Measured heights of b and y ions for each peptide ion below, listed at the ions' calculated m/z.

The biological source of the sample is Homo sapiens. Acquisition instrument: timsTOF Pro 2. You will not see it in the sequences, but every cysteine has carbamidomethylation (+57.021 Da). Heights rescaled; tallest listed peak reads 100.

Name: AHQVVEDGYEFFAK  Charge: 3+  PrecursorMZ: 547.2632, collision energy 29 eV
337.162	41	b3
365.218	60	y3
436.230	62	b4
512.287	69	y4
535.299	59	b5
564.751	100	b10++
641.329	69	y5
664.341	54	b6
804.393	5	y6
836.390	48	b8
861.414	38	y7
999.453	31	b9
1105.484	52	y9

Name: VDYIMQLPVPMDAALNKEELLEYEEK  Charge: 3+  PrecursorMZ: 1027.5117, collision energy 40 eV
378.166	59	b3
491.250	8	b4
622.291	47	b5
697.304	40	y5
750.349	36	b6
863.433	100	b7
1011.490	49	y17++
1059.554	18	b9
1109.551	53	y19++
1166.093	15	y20++
1230.122	53	y21++
1287.648	22	b11
1295.643	32	y22++
1309.652	38	y10
1352.185	41	y23++

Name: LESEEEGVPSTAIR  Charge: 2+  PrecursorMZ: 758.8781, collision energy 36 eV
243.134	10	b2
288.203	29	y2
330.166	69	b3
359.240	33	y3
459.209	25	b4
547.320	20	y5
588.251	50	b5
644.373	100	y6
717.294	45	b6
743.441	52	y7
774.315	34	b7
800.462	26	y8
873.384	57	b8
929.505	35	y9
970.436	15	b9
1058.548	39	y10
1187.590	19	y11
1274.622	13	y12

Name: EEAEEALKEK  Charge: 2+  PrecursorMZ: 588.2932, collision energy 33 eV
330.130	48	b3
404.250	58	y3
517.334	100	y4
588.372	67	y5
717.414	54	y6
846.457	34	y7
917.494	23	y8
1029.474	48	b9
1046.536	46	y9

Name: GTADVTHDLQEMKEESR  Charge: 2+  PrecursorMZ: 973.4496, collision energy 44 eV
391.194	80	y3
520.236	66	y4
648.331	76	y5
797.342	100	b8
1149.557	59	y9
1426.663	39	b13

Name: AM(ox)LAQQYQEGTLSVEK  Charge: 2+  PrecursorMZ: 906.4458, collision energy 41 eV
332.164	100	b3
462.256	96	y4
531.260	79	b5
733.409	76	y7
862.452	53	y8
990.510	72	y9
1153.573	70	y10
1281.632	25	y11
1480.728	37	y13

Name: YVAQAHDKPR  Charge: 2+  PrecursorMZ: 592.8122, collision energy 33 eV
400.267	76	y3
652.353	100	y5
723.390	68	y6
922.485	78	y8
1010.505	89	b9

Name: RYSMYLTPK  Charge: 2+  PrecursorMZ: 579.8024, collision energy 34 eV
244.166	50	y2
345.213	34	y3
538.244	100	b4
701.308	72	b5
814.392	78	b6
839.433	18	y7
915.439	37	b7
1002.496	48	y8

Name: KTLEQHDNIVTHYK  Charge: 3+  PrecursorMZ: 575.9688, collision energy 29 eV
310.176	87	y2
426.714	62	b7++
483.736	43	b8++
540.278	79	b9++
548.283	80	y4
589.812	44	b10++
600.335	59	b5
640.336	70	b11++
647.351	100	y5
692.336	57	y11++
708.865	65	b12++
737.394	41	b6
760.435	59	y6
790.397	62	b13++
799.402	74	y13++
874.478	43	y7
989.505	26	y8
1079.548	47	b9
1416.723	32	b12

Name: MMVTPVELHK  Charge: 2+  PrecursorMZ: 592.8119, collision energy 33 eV
263.088	49	b2
284.172	49	y2
362.157	64	b3
463.204	100	b4
526.298	40	y4
625.367	22	y5
722.420	71	y6
823.467	67	y7
922.536	99	y8
1038.511	39	b9
1053.576	54	y9

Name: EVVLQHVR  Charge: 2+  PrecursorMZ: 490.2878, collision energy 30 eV
229.118	52	b2
274.187	100	y2
328.187	70	b3
411.246	71	y3
441.271	55	b4
539.305	99	y4
652.389	93	y5
706.388	41	b6
751.457	100	y6

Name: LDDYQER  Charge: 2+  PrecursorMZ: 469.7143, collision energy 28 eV
432.220	33	y3
507.209	46	b4
595.283	45	y4
710.310	55	y5
764.310	37	b6
825.337	100	y6